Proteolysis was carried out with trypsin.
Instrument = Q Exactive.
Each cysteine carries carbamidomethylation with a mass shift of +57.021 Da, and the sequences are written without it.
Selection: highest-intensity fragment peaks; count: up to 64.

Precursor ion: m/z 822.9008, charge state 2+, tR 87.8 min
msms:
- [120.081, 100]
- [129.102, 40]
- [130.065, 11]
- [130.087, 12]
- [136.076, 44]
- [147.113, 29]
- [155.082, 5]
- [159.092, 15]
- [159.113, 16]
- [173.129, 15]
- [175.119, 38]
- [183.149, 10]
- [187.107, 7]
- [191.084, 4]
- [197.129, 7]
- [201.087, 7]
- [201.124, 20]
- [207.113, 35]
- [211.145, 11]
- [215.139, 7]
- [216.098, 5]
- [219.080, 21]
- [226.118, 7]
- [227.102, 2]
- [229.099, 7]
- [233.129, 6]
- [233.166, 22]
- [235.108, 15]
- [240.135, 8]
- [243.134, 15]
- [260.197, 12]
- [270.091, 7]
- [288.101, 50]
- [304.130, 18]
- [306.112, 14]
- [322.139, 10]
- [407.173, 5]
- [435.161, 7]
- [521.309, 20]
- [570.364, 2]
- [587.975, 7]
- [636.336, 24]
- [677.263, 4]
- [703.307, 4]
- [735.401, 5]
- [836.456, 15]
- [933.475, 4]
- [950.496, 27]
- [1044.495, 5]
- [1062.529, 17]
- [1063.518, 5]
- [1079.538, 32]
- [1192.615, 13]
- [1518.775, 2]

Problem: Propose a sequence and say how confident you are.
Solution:
* MSSFIENTVDNFLK [firm]

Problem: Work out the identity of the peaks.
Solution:
  147.113 y(1)+
  260.197 y(2)+
  521.309 y(4)+
  636.336 y(5)+
  735.401 y(6)+
  836.456 y(7)+
  950.496 y(8)+
  1079.538 y(9)+
  1192.615 y(10)+
  219.080 b(2)+
  306.112 b(3)+
  129.102 y(1)-H2O+
  130.087 y(1)-NH3+
  933.475 y(8)-NH3+
  288.101 b(3)-H2O+
  191.084 a(2)+
  173.129 TV-CO internal
  201.124 TV internal
  207.113 SF-CO internal
  215.139 IE-CO internal
  216.098 NT internal
  235.108 SF internal
  243.134 IE internal
  304.130 SSF-H2O internal
  322.139 SSF internal
  120.081 immonium F